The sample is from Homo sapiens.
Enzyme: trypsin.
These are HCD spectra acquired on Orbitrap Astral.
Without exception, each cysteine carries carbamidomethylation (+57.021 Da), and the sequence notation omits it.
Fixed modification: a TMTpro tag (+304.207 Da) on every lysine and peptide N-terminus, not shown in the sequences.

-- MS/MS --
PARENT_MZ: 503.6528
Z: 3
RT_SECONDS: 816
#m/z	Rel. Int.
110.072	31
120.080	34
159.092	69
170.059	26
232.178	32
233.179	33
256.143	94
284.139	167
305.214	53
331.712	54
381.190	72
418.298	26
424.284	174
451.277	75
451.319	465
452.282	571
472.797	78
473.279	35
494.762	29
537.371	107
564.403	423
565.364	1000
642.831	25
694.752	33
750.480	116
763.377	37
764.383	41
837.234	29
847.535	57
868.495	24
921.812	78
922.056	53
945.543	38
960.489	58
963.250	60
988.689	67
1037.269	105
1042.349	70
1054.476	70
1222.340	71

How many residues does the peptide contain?
Its length is 7 residues.

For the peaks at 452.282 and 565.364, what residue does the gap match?
Gap of 113.082 observed, consistent with residue mass 113.084 for leucine or isoleucine (L/I).

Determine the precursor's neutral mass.
1507.937 Da, which is the difference m/z − 1.00728 multiplied by 3.

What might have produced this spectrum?
#1 FIPPWLK (confidence 98%)

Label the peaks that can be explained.
120.08 → Imm-F
159.09 → Imm-W
256.14 → int. PW-CO
284.14 → int. PW
305.21 → whole tag
381.19 → int. PPW
424.28 → a1
451.32 → y1
452.28 → b1
472.80 → y5++
537.37 → a2
564.40 → y2
565.36 → b2
750.48 → y3
847.54 → y4
945.54 → b5

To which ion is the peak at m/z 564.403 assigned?
The peak at m/z 564.403 is y2: the last 2 residues (LK), charge 1+.

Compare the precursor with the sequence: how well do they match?
Calc. m/z 503.6543, error -3.1 ppm.

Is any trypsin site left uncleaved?
Missed cleavages: none.